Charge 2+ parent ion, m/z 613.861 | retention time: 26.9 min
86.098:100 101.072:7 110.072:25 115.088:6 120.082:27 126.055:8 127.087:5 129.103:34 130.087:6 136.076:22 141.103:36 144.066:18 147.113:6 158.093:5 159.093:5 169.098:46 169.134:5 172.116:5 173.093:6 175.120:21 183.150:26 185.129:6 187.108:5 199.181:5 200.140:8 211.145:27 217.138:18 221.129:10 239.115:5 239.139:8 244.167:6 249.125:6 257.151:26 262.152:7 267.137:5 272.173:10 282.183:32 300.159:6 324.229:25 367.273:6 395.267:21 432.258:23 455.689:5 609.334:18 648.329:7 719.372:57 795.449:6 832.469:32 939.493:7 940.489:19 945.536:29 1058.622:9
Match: APILIATDVASR
Confidence: 99%
Alternatives: -
Formula: C54H95N15O17
Explained intensity: 60%
Bonds covered: 8 of 11
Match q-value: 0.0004
Annotated peaks: 86.098 immonium L/I | 141.103 a2+ | 158.093 y1-NH3+ | 169.098 b2+ | 173.093 internal AT | 175.120 y1+ | 183.150 internal PI-CO | 185.129 internal IA | 211.145 internal PI | 262.152 y2+ | 282.183 b3+ | 324.229 internal PIL | 367.273 a4+ | 395.267 b4+ | 432.258 y4+ | 648.329 y6+ | 719.372 y7+ | 832.469 y8+ | 945.536 y9+ | 1058.622 y10+

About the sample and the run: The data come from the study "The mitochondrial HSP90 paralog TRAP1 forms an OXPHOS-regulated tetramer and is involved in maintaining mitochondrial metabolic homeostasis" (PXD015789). The origin of the sample is Homo sapiens. The protein sample was treated with trypsin for digestion. How were the spectra acquired? On Q Exactive, using HCD.